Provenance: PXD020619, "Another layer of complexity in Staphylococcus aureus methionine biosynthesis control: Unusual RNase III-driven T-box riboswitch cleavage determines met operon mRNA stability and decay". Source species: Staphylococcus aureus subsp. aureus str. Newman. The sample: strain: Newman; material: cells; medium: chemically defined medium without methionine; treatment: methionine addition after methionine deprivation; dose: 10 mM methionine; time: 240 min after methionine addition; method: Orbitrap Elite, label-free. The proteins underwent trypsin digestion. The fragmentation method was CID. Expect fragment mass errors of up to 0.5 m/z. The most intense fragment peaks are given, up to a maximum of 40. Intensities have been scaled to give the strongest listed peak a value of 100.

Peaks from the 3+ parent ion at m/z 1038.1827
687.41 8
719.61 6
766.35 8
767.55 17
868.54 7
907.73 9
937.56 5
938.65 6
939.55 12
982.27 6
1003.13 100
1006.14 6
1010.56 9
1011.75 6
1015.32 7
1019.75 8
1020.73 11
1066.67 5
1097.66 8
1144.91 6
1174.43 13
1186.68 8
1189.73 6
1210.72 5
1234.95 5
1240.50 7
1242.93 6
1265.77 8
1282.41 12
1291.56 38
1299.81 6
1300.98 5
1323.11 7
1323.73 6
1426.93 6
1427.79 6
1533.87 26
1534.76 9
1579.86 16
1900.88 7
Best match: APEAYPHPIYNNVLPHIDVFLEN[Deamidated]GYTK (80%)
Annotated peaks: {"1186.68": "y10", "1299.81": "y11 +I", "1533.87": "y13 +PH", "767.55": "y13(2+)", "1174.43": "y20(2+)", "1242.93": "y21(2+) +H", "1291.56": "y22(2+) +P", "939.55": "y24(3+) +AY", "766.35": "b7", "1579.86": "b14", "907.73": "b16(2+) +PH", "1144.91": "b20(2+)", "1265.77": "b22(2+) +LE", "1323.11": "b23(2+) +N[Deamidated]", "1282.41": "y22-H2O(2+)", "1300.98": "y11 M+1", "1534.76": "y13 M+1"}